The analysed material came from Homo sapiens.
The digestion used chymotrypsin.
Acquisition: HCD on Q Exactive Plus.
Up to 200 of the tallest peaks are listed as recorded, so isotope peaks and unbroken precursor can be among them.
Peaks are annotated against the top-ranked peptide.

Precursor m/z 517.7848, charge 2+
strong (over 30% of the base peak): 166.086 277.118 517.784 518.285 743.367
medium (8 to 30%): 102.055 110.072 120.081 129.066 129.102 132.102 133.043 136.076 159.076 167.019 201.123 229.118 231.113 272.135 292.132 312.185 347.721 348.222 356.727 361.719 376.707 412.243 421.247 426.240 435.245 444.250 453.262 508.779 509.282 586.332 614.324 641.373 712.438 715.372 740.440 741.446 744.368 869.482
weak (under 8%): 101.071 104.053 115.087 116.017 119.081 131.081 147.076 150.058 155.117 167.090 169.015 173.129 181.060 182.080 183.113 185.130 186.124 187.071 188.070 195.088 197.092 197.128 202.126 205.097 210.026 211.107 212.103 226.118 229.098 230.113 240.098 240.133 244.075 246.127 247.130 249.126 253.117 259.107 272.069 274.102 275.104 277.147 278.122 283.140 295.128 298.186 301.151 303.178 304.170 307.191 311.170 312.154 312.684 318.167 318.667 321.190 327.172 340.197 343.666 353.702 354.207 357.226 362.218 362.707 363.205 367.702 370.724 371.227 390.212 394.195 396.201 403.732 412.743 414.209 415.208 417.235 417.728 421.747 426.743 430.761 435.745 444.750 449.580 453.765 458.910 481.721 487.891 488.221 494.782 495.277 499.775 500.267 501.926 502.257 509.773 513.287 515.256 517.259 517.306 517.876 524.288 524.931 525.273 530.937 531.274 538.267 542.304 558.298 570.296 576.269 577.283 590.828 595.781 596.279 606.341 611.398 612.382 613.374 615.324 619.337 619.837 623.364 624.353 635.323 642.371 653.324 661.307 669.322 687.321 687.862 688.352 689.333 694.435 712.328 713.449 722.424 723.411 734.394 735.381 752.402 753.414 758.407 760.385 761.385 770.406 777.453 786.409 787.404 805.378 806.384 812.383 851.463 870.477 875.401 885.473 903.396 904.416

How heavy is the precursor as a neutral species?
M = (m/z − 1.00728) × 2 = 1033.555 Da.

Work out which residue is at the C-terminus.
The residue is phenylalanine (F).

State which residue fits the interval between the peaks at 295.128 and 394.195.
Gap: 99.067 | Match: valine (V) | Residue mass: 99.068

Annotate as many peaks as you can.
y(1)+ +F 166.086; y(2)+ +E 295.128; y(3)+ +V 394.195; y(7)++ 453.262; b(3)+ +EQR 414.209; b(4)+ +K 542.304; b(5)+ +V 641.373; b(5)++ 321.190; b(6)+ +V 740.440; b(6)++ 370.724; b(7)+ +E 869.482; b(7)++ 435.245; y(2)-H2O+ 277.118; b(2)-H2O+ 240.098; b(3)-H2O+ 396.201; b(4)-H2O+ 524.288; b(4)-NH3+ 525.273; b(5)-H2O+ 623.364; b(5)-H2O++ 312.185; b(6)-H2O+ 722.424; b(6)-NH3+ 723.411; b(6)-H2O++ 361.719; b(7)-H2O++ 426.240; a(1)+ 102.055; a(2)+ 230.113; a(5)+ 613.374; precursor-H2O++ 508.779; precursor++ 517.784; immonium Q 101.071; immonium F 120.081; y(1)+ 13C 167.090; y(2)-H2O+ 13C 278.122; b(5)-H2O++ 13C 312.684; b(6)-H2O++ 13C 362.218; b(6)++ 13C 371.227; b(7)-H2O++ 13C 426.743; b(7)++ 13C 435.745; y(7)++ 13C 453.765; precursor-H2O++ 13C 509.282; precursor++ 13C 518.285; b(5)+ 13C 642.371; b(6)+ 13C 741.446

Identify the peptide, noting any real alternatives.
EQRKVVEF
How sure: high

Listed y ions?
y1, y2, y3 and y7.

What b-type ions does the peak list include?
b3, b4, b5, b6 and b7.

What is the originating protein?
Sodium/potassium-transporting ATPase subunit alpha-2 (ATP1A2, P50993), residues 906 to 913 (shared; other genes: 2).

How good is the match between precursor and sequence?
The error is -0.6 ppm relative to the theoretical m/z of 517.7851.